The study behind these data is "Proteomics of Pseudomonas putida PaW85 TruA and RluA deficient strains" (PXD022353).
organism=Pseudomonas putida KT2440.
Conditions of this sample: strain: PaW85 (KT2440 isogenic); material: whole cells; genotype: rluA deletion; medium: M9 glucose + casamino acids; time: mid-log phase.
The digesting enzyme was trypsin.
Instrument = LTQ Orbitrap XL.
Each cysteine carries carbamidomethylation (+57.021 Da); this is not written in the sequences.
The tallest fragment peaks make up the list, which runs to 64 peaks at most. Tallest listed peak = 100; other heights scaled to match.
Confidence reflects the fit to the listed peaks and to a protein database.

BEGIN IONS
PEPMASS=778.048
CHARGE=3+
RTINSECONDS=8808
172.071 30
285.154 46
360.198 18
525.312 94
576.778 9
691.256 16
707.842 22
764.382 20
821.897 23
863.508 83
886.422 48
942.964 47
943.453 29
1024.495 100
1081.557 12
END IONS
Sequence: NGIYLEDLYVTPEHRGDGAGR (confidence 90%)
PTMs: none; Chemical formula: C101H154N30O34; Calculated monoisotopic mass: 2331.1244 Da; Organism: Pseudomonas putida; Observed mass: 2331.122 Da; Stretches of unproven order: N1-G2, Y9-V10, T11-D17, G18-R21
Peaks accounted for: b(2) (172.071) | b(3) (285.154) | y(4) (360.198) | y(11) 2+ (576.778) | y(13) 2+ (707.842) | y(14) 2+ (764.382) | y(15) 2+ (821.897) | y(16) 2+ (886.422) | y(17) 2+ (942.964) | y(18) 2+ (1024.495)